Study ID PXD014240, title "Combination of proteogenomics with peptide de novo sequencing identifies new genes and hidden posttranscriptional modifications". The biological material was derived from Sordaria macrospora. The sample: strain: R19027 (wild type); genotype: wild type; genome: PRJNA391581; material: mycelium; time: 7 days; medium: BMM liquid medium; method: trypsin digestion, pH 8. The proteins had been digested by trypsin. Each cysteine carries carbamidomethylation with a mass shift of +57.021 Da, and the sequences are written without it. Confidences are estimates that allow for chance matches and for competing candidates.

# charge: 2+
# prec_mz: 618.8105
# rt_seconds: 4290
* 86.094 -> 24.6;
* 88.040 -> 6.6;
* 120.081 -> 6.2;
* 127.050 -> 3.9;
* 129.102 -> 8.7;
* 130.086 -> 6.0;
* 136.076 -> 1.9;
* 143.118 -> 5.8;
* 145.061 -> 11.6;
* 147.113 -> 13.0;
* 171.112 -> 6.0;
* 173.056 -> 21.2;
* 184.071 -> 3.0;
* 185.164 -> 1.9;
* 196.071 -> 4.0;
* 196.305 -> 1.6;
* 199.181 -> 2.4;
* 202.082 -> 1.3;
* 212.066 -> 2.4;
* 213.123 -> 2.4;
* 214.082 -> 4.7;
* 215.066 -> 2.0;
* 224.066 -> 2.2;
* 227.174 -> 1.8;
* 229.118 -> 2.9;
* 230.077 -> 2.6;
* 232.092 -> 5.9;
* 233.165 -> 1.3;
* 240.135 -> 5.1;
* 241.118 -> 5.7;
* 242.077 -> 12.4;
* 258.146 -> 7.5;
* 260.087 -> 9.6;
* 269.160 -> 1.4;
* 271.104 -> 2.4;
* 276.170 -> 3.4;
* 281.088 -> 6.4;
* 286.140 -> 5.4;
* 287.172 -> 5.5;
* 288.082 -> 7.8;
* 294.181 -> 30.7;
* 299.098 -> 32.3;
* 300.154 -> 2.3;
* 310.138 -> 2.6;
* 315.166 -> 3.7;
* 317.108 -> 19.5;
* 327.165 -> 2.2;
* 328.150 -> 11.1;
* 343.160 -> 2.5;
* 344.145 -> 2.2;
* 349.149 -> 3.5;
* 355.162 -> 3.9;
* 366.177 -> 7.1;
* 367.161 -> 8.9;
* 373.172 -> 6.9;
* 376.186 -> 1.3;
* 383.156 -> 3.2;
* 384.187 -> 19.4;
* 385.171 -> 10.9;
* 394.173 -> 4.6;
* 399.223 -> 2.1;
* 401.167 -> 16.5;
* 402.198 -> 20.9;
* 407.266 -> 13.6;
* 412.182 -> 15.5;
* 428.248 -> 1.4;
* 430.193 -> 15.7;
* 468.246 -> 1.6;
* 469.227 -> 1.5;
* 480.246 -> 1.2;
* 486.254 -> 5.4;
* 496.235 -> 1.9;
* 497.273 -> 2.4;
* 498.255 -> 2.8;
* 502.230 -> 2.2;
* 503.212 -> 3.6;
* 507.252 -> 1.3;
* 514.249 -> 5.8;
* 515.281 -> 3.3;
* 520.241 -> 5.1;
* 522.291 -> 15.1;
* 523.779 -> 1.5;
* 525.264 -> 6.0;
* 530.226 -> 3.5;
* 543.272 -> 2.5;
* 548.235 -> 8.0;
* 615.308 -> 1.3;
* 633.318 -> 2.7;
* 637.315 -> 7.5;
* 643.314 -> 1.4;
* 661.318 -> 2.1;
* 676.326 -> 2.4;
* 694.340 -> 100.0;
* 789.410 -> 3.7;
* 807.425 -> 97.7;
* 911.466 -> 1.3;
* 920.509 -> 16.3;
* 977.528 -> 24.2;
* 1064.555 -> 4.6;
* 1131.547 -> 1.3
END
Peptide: DGSGLLGDDLFK
Posterior probability: 0.99
Formula: C54H85N13O20
Precursor mass error: +2.5 ppm
Explained intensity: 73%
Bond coverage: 10 of 11
Precursor neutral mass: 1235.606 Da
Marked peaks: 88.040 a1, 120.081 F immonium, 129.102 y1-H2O, 130.086 y1-NH3, 143.118 int GL-CO, 145.061 a2, 147.113 y1, 171.112 int GL, 173.056 b2, 184.071 int GSG-H2O, 199.181 int LL-CO, 202.082 int GSG, 227.174 int LL, 229.118 int DL, 232.092 a3, 240.135 int SGL-H2O, 242.077 b3-H2O, 258.146 int SGL, 260.087 b3, 276.170 y2-H2O, 286.140 int LGD, 288.082 int GDD, 294.181 y2, 299.098 b4-H2O, 315.166 int GSGL, 317.108 b4, 344.145 int DDL, 376.186 int DLF, 399.223 int LLGD, 401.167 int LGDD, 402.198 a5, 407.266 y3, 412.182 b5-H2O, 430.193 b5, 515.281 a6, 522.291 y4, 523.779 y10-H2O²⁺, 525.264 b6-H2O, 543.272 b6, 637.315 y5, 676.326 y6-H2O, 694.340 y6, 789.410 y7-H2O, 807.425 y7, 920.509 y8, 977.528 y9, 1064.555 y10